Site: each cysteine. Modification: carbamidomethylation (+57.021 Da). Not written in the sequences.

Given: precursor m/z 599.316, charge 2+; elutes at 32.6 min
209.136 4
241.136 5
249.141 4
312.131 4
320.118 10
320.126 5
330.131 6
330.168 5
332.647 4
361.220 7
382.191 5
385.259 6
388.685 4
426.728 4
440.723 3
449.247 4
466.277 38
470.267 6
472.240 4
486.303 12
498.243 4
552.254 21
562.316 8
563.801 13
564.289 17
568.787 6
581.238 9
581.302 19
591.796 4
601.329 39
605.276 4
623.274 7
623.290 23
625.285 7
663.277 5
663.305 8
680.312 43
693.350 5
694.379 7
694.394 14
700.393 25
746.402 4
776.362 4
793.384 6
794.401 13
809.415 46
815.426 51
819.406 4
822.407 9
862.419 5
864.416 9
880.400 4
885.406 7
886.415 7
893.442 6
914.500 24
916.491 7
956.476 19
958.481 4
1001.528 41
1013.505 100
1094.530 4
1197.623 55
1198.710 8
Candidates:
- ALGFDIDYRK [99%]
Modifications: none; Elemental formula: C55H84N14O16; Monoisotopic mass: 1196.6190 Da; Intensity explained: 37%; Protein: NYN domain protein (CCNA_01619, A0A0H3C8E5); Protein positions: 24-33; Stretches of unproven order: Y8-K10
Peaks accounted for: int GFD at 320.126, y3-NH3 at 449.247, y3 at 466.277, y8-H2O²⁺ at 498.243, y9²⁺ at 563.801, y4 at 581.302, y5 at 694.394, y6 at 809.415, y7 at 956.476, y8 at 1013.505, parent at 1197.623
Looks chimeric with: HVGSNGAGLSVDVDTIPR (3+, m/z 598.64): y4 at 486.303, b6 at 552.254, y5 at 601.329, b7 at 623.290, b8 at 680.312, y7 at 815.426, y8 at 914.500, y9 at 1001.528

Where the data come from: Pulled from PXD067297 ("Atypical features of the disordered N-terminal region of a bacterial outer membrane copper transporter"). Taxonomy: Caulobacter vibrioides NA1000. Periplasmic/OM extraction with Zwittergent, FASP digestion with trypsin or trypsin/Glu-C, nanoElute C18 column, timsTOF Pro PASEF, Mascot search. Conditions of this sample: strain: NA1000; medium: PYE. Proteins were proteolysed with trypsin. Note that the instrument was timsTOF Pro.